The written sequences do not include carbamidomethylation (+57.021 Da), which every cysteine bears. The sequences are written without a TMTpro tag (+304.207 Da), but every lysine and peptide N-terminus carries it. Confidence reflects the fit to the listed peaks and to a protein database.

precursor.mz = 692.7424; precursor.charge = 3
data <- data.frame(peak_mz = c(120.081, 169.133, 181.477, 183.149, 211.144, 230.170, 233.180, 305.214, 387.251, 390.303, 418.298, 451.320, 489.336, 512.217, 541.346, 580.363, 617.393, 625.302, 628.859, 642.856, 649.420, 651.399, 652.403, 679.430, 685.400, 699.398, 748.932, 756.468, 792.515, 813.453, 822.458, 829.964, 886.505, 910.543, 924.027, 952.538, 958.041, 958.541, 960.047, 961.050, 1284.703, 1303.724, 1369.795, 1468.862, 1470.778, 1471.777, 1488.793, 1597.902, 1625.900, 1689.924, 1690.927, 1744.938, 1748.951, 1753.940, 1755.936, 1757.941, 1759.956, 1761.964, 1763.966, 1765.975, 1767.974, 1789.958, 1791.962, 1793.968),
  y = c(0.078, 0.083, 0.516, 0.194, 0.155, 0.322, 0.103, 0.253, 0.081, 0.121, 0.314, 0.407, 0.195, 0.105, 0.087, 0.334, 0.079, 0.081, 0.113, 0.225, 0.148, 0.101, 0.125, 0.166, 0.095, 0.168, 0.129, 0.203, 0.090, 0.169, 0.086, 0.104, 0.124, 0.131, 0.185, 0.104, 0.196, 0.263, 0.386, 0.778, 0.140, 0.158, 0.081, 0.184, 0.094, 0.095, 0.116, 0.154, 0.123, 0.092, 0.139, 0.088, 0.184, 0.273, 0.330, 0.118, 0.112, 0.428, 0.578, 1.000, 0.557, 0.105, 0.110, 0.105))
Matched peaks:
* 451.320 = y1+ +K
* 580.363 = y2+ +E
* 679.430 = y3+ +V
* 792.515 = y4+ +L
* 1303.724 = y9+
* 829.964 = y12++ +AQR
* 418.298 = b1+ +I
* 489.336 = b2+ +A
* 617.393 = b3+ +Q
* 387.251 = b4++ +R
* 1284.703 = b9+
* 642.856 = b9++
* 699.398 = b10++ +L
* 748.932 = b11++ +V
* 1625.900 = b12+ +E
* 813.453 = b12++
* 756.468 = b4-NH3+
* 910.543 = b6-NH3+
* 390.303 = a1+
* 1597.902 = a12+
* 512.217 = int(PGPME)
* 625.302 = int(PGPMEL)
* 305.214 = whole tag
Call: IAQRPGPMELVEK, secure, 99%
Modifications: only the fixed ones | Mass error: -0.2 ppm | Backbone bonds with an ion: 8 of 12 | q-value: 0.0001

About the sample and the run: Species in the dataset: Homo sapiens and Mus musculus. Recorded for this sample: run type: fraction series; material: hippocampus; tmt channels: wild type and Crbn knockout mice (4 each); fraction: 14. The digest was prepared with trypsin. Instrument = Orbitrap Eclipse; fragmentation = HCD.